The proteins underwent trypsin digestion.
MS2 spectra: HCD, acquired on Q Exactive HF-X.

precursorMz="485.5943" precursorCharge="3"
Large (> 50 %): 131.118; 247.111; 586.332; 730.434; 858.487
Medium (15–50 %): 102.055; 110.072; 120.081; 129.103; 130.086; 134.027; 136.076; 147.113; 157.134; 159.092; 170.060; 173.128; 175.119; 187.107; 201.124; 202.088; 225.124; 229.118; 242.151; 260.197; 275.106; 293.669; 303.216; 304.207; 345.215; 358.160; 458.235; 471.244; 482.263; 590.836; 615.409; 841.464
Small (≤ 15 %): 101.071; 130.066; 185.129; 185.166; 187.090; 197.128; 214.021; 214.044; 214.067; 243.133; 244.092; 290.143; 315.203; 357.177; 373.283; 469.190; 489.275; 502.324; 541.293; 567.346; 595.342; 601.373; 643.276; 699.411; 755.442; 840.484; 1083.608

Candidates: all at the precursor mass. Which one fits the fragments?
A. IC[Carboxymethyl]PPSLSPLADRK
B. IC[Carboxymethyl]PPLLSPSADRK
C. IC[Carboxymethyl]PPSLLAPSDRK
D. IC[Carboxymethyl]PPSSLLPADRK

Which one? D, IC[Carboxymethyl]PPSSLLPADRK. b and y ion matches: 7 for A, 6 for B, 5 for C and 10 for D.

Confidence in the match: 0.99
Fragment ions: 129.10 (y1-H2O), 130.09 (y1-NH3), 147.11 (y1), 247.11 (a2), 275.11 (b2), 293.67 (y5^2), 303.22 (y2), 482.26 (int. PPSSL), 489.28 (y4), 586.33 (y5), 590.84 (y11^2), 595.34 (int. PPSSLL), 643.28 (b6), 699.41 (y6), 1083.61 (y10)
Probably co-isolated: IQDIEILK, 2+, precursor 486.29. Ions: 242.15 (b2), 260.20 (y2), 357.18 (b3), 373.28 (y3), 502.32 (y4), 615.41 (y5), 730.43 (y6)